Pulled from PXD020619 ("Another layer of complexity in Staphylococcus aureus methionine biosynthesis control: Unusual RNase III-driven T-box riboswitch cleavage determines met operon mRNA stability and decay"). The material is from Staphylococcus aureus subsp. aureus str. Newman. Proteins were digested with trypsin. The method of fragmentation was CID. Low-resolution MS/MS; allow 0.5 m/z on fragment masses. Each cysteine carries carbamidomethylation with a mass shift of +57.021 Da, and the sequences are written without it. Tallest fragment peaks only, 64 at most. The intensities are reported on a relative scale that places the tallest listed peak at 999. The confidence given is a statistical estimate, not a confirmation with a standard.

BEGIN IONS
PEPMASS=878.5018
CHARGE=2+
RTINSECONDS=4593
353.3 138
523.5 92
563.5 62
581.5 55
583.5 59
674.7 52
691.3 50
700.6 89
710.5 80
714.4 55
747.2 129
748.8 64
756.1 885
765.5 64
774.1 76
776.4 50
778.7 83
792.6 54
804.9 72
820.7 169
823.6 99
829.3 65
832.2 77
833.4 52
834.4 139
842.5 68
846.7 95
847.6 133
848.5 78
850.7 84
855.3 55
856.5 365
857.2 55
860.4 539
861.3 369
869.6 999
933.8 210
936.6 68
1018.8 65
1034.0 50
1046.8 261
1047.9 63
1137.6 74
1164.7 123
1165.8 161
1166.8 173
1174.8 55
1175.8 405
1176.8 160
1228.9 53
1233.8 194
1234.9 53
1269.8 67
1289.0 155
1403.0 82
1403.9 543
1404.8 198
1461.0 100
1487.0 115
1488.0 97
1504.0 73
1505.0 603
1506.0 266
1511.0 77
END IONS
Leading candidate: VQER[+10.0083]PTVIIELDTPK[+8.0142] [0.99]
PTMs: a heavy SILAC label on R4 and a heavy SILAC label on K15
Chemical formula: C65[13C]12H132N14[15N]6O25
Calculated mass: 1754.9897 Da
Error: -0.4 ppm
Explained intensity: 61%
Bonds covered: 10 of 14
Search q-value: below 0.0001
Residues the ladder does not order: Q2-E3, P5-V7, P14-K15
Matched peaks:
  869.6 prec-H2O^2+
  756.1 y13-H2O^2+
  1505.0 b13
  1403.9 b12
  1175.8 b10
  1506.0 b13 13C
  1046.8 b9
  933.8 b8
  1404.8 b12 13C
  1233.8 y11
  820.7 b7
  1176.8 b10 13C
  1289.0 b11
  353.3 y3
  1487.0 b13-H2O
  823.6 y7
  1488.0 b13-H2O 13C
  523.5 b4
  700.6 y12^2+
  710.5 y6
  1511.0 y13-H2O
  936.6 y8
  829.3 y14^2+
  1047.9 b9 13C
  563.5 y5-H2O
  581.5 y5
  1234.9 y11 13C